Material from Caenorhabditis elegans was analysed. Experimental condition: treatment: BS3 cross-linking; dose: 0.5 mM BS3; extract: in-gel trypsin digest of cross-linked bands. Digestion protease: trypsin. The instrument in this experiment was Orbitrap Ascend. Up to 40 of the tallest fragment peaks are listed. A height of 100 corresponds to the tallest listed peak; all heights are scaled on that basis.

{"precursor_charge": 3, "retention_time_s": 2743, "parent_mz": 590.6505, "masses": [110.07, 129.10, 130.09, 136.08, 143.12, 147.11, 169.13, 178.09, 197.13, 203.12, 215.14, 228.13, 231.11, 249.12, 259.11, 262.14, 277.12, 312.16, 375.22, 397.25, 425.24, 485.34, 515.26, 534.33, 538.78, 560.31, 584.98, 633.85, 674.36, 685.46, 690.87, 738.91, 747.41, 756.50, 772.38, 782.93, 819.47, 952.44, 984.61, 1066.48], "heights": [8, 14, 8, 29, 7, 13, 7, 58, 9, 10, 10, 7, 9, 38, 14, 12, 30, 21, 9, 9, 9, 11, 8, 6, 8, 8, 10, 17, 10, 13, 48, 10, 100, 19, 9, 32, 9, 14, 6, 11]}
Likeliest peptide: [+42.0106]-YALNYQRPPLHIDK
Posterior probability: 0.80
Could also be: other - 0.20
Labelled peaks:
110.07,imm(H)
129.10,y1-H2O+
130.09,y1-NH3+
136.08,imm(Y)
147.11,y1+
178.09,a1+
228.13,internal LN
249.12,a2+
259.11,b2-H2O+
262.14,y2+
277.12,b2+
375.22,y3+
584.98,parent-NH3+++
633.85,y10++
690.87,y11++
738.91,y12-NH3++
747.41,y12++
782.93,y13++
819.47,y7+